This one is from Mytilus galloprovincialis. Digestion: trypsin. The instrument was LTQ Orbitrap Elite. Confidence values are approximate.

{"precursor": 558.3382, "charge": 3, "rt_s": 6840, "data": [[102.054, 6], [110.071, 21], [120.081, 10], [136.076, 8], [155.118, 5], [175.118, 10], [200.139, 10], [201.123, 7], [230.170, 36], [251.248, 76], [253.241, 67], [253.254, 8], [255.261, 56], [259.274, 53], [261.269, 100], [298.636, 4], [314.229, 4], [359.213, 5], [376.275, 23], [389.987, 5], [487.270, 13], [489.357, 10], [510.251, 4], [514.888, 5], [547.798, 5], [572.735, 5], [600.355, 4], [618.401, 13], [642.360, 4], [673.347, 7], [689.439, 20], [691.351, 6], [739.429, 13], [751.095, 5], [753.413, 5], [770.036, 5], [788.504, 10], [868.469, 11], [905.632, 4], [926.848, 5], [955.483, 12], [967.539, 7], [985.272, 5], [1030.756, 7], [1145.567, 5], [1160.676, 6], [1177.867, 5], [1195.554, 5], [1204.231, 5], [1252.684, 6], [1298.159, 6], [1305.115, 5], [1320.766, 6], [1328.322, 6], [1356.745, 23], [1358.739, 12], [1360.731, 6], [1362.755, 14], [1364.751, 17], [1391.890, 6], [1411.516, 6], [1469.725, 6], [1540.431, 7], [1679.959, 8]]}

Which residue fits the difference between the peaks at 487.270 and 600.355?
The residue mass of leucine or isoleucine (L/I) is 113.084, which matches the gap of 113.085.

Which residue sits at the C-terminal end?
Lysine, written K.

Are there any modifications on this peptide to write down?
Yes - a TMT 6/10/11-plex tag on the N-terminus and a TMT 6/10/11-plex tag on K11.

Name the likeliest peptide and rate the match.
(tmt)-EGALREVAELK(tmt) (99%)

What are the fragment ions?
376.28  y1
489.36  y2
618.40  y3
689.44  y4
788.50  y5
359.21  b1
487.27  b3
600.36  b4
739.43  b5-17
868.47  b6-17
967.54  b7-17
102.05  E immonium
230.17  tag ion